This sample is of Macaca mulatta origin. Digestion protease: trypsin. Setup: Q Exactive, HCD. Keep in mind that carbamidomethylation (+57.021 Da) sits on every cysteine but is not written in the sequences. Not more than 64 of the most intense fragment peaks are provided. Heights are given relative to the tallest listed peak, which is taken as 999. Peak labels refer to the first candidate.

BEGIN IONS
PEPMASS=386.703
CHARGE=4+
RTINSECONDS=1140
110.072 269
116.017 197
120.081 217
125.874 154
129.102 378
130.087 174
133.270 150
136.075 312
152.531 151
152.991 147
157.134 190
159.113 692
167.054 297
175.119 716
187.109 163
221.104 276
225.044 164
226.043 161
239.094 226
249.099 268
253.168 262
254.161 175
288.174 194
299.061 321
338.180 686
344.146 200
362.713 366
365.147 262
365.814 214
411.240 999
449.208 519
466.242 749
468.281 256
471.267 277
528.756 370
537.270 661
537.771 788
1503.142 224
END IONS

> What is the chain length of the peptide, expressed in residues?
The peptide has 13 residues.

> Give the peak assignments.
[(175.12, "y1 +R"), (338.18, "y2 +Y"), (466.24, "y3 +Q"), (537.27, "y8(2+)"), (471.27, "b5"), (362.71, "b7(2+) +PR"), (411.24, "b8(2+) +P"), (449.21, "y3-NH3"), (528.76, "y8-NH3(2+)"), (253.17, "b2-NH3"), (254.16, "internal PR"), (136.08, "imm(Y)"), (537.77, "y8(2+) iso1")]

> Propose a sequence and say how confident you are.
LRGGSPRPPCQYR, 99%

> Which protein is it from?
Angiogenin (ANG, Q8WN63), residues 107 to 119 (not unique: other genes encoding it, 2).